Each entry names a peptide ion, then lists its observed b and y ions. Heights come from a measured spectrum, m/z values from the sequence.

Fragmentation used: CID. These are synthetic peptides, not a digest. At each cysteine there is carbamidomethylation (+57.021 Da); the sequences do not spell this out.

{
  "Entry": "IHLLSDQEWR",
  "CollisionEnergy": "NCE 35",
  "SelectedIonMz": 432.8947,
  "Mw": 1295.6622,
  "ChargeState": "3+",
  "peak_list": [[175.119, 146, "y1"], [245.624, 55, "y3²⁺"], [251.150, 73, "b2"], [282.679, 55, "b5²⁺"], [309.653, 364, "y4²⁺"], [340.192, 436, "b6²⁺"], [361.198, 873, "y2"], [364.234, 109, "b3"], [367.167, 182, "y5²⁺"], [404.222, 691, "b7²⁺"], [410.683, 164, "y6²⁺"], [467.225, 36, "y7²⁺"], [468.743, 491, "b8²⁺"], [477.318, 327, "b4"], [490.241, 1000, "y3"], [523.767, 55, "y8²⁺"], [561.783, 109, "b9²⁺"], [564.350, 255, "b5"], [592.296, 164, "y9²⁺"], [618.299, 200, "y4"], [679.377, 309, "b6"], [733.326, 36, "y5"], [807.436, 55, "b7"]]
}

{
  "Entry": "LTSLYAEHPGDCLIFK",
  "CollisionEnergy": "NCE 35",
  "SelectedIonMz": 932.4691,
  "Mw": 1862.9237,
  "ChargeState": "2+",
  "peak_list": [[294.181, 50, "y2"], [302.171, 10, "b3"], [407.265, 30, "y3"], [458.232, 50, "b8²⁺"], [520.349, 20, "y4"], [535.269, 150, "b10²⁺"], [543.774, 30, "y9²⁺"], [578.318, 20, "b5"], [608.295, 20, "y10²⁺"], [643.814, 30, "y11²⁺"], [649.356, 20, "b6"], [672.798, 60, "b12²⁺"], [680.380, 150, "y5"], [725.345, 60, "y12²⁺"], [729.340, 40, "b13²⁺"], [778.398, 50, "b7"], [781.887, 40, "y13²⁺"], [785.882, 90, "b14²⁺"], [795.407, 30, "y6"], [825.403, 120, "y14²⁺"], [852.428, 70, "y7"], [859.416, 60, "b15²⁺"], [875.927, 50, "y15²⁺"], [915.457, 1000, "b8"], [949.481, 440, "y8"], [1012.510, 20, "b9"], [1069.531, 30, "b10"], [1086.540, 200, "y9"], [1184.558, 160, "b11"], [1215.583, 90, "y10"], [1286.620, 140, "y11"], [1449.683, 60, "y12"], [1457.673, 60, "b13"], [1570.757, 110, "b14"], [1717.825, 30, "b15"]]
}

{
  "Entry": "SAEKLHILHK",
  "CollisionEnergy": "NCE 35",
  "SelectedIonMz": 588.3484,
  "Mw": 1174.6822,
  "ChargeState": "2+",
  "peak_list": [[284.172, 253, "y2"], [288.119, 101, "b3"], [324.203, 25, "y5²⁺"], [390.224, 25, "b7²⁺"], [397.256, 291, "y3"], [416.214, 152, "b4"], [444.793, 291, "y7²⁺"], [446.766, 38, "b8²⁺"], [509.314, 304, "y8²⁺"], [510.340, 354, "y4"], [515.296, 1000, "b9²⁺"], [529.298, 430, "b5"], [544.832, 177, "y9²⁺"], [647.399, 734, "y5"], [666.357, 279, "b6"], [760.483, 570, "y6"], [779.441, 506, "b7"], [888.578, 165, "y7"], [892.525, 722, "b8"], [1017.620, 63, "y8"], [1029.584, 544, "b9"]]
}

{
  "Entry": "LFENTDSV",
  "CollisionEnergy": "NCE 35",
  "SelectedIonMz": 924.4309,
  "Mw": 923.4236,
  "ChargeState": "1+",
  "peak_list": [[261.160, 10, "b2"], [390.202, 70, "b3"], [421.193, 20, "y4"], [504.245, 180, "b4"], [535.236, 170, "y5"], [605.293, 280, "b5"], [664.278, 260, "y6"], [720.320, 1000, "b6"], [807.352, 600, "b7"], [811.347, 40, "y7"]]
}

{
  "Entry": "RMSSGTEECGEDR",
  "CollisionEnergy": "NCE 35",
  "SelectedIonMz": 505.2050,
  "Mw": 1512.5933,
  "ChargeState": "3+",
  "peak_list": [[175.119, 40, "y1"], [238.609, 10, "y4²⁺"], [288.149, 70, "b2"], [290.146, 170, "y2"], [310.645, 70, "b6²⁺"], [318.624, 540, "y5²⁺"], [375.181, 230, "b3"], [383.145, 430, "y6²⁺"], [419.188, 140, "y3"], [439.687, 980, "b8²⁺"], [447.667, 350, "y7²⁺"], [462.213, 60, "b4"], [476.210, 1000, "y4"], [498.190, 250, "y8²⁺"], [519.234, 560, "b5"], [548.213, 100, "b10²⁺"], [570.217, 20, "y10²⁺"], [612.735, 190, "b11²⁺"], [613.733, 110, "y11²⁺"], [620.282, 250, "b6"], [636.241, 820, "y5"], [670.248, 160, "b12²⁺"], [679.253, 20, "y12²⁺"], [749.325, 300, "b7"], [765.283, 340, "y6"], [878.367, 190, "b8"], [894.326, 50, "y7"]]
}

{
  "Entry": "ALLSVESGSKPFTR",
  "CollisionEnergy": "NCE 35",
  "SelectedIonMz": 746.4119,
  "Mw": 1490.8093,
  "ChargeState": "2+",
  "peak_list": [[276.167, 20, "y2"], [298.213, 60, "b3"], [385.245, 70, "b4"], [423.235, 40, "y3"], [440.238, 70, "y8²⁺"], [484.313, 50, "b5"], [486.772, 20, "b10²⁺"], [504.759, 70, "y9²⁺"], [520.288, 1000, "y4"], [535.298, 20, "b11²⁺"], [554.293, 120, "y10²⁺"], [597.809, 240, "y11²⁺"], [608.832, 20, "b12²⁺"], [613.356, 110, "b6"], [648.383, 180, "y5"], [654.351, 650, "y12²⁺"], [700.388, 60, "b7"], [710.893, 70, "y13²⁺"], [735.415, 150, "y6"], [757.409, 30, "b8"], [792.436, 460, "y7"], [844.441, 90, "b9"], [879.468, 650, "y8"], [972.536, 100, "b10"], [1008.511, 900, "y9"], [1107.579, 230, "y10"], [1194.611, 280, "y11"], [1216.657, 10, "b12"], [1307.695, 50, "y12"], [1317.705, 40, "b13"]]
}

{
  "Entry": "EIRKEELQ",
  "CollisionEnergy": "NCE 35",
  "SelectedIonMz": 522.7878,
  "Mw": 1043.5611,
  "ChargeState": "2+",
  "peak_list": [[147.076, 20, "y1"], [243.134, 90, "b2"], [260.160, 160, "y2"], [328.690, 40, "b5²⁺"], [389.203, 20, "y3"], [393.211, 120, "b6²⁺"], [399.235, 60, "b3"], [401.725, 530, "y6²⁺"], [449.753, 720, "b7²⁺"], [458.267, 150, "y7²⁺"], [527.330, 80, "b4"], [646.341, 50, "y5"], [656.373, 270, "b5"], [785.415, 430, "b6"], [802.442, 70, "y6"], [898.499, 1000, "b7"], [915.526, 10, "y7"]]
}

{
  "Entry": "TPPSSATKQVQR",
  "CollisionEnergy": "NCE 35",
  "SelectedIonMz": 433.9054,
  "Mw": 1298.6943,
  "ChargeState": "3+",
  "peak_list": [[199.108, 60, "b2"], [402.246, 10, "y3"], [449.735, 30, "b9²⁺"], [502.778, 30, "y9²⁺"], [530.305, 20, "y4"], [551.304, 1000, "y10²⁺"], [599.831, 40, "y11²⁺"]]
}

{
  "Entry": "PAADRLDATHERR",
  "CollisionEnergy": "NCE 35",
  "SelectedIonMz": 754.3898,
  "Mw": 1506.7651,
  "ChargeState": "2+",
  "peak_list": [[331.220, 190, "y2"], [385.207, 24, "y6²⁺"], [499.262, 24, "y8²⁺"], [511.262, 48, "b5"], [577.313, 952, "y9²⁺"], [597.322, 24, "y4"], [624.346, 24, "b6"], [667.334, 595, "b12²⁺"], [705.863, 119, "y12²⁺"], [739.373, 1000, "b7"], [769.406, 810, "y6"], [810.410, 48, "b8"], [884.433, 48, "y7"], [997.517, 48, "y8"], [1048.517, 24, "b10"], [1177.560, 405, "b11"], [1333.661, 595, "b12"]]
}

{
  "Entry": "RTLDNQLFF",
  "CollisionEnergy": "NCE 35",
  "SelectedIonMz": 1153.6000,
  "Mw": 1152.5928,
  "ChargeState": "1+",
  "peak_list": [[371.240, 20, "b3"], [486.267, 1000, "b4"], [600.310, 60, "b5"], [728.369, 60, "b6"], [841.453, 80, "b7"], [988.521, 330, "b8"]]
}

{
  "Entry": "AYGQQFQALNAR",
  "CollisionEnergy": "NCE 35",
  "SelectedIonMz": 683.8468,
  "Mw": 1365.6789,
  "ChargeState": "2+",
  "peak_list": [[235.108, 97, "b2"], [246.156, 140, "y2"], [292.129, 32, "b3"], [336.693, 54, "y6²⁺"], [360.199, 570, "y3"], [410.227, 11, "y7²⁺"], [420.188, 118, "b4"], [473.283, 527, "y4"], [474.257, 172, "y8²⁺"], [538.286, 75, "y9²⁺"], [544.320, 753, "y5"], [548.246, 247, "b5"], [566.797, 624, "y10²⁺"], [648.328, 183, "y11²⁺"], [672.379, 409, "y6"], [695.315, 97, "b6"], [819.447, 1000, "y7"], [823.373, 226, "b7"], [894.410, 226, "b8"], [947.506, 677, "y8"], [1007.495, 355, "b9"], [1075.564, 32, "y9"], [1121.537, 129, "b10"], [1132.586, 247, "y10"], [1192.575, 97, "b11"]]
}

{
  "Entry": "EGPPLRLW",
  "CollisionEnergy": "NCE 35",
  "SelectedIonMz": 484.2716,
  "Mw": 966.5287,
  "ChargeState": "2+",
  "peak_list": [[187.071, 10, "b2"], [205.097, 340, "y1"], [284.124, 20, "b3"], [318.181, 290, "y2"], [381.177, 20, "b4"], [382.227, 20, "b7²⁺"], [391.240, 1000, "y6²⁺"], [419.750, 30, "y7²⁺"], [474.282, 460, "y3"], [494.261, 10, "b5"], [587.366, 180, "y4"], [650.362, 20, "b6"], [684.419, 220, "y5"], [763.446, 70, "b7"], [781.472, 20, "y6"]]
}

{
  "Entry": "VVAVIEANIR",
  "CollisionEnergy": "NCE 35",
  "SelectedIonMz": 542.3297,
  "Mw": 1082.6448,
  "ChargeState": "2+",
  "peak_list": [[175.119, 30, "y1"], [199.144, 200, "b2"], [270.181, 290, "b3"], [288.203, 40, "y2"], [358.208, 30, "y6²⁺"], [369.250, 380, "b4"], [402.246, 150, "y3"], [443.261, 130, "y8²⁺"], [473.283, 230, "y4"], [482.334, 270, "b5"], [492.795, 30, "y9²⁺"], [602.326, 520, "y5"], [611.376, 140, "b6"], [682.413, 100, "b7"], [715.410, 1000, "y6"], [796.456, 30, "b8"], [814.478, 240, "y7"], [885.515, 730, "y8"], [909.540, 50, "b9"]]
}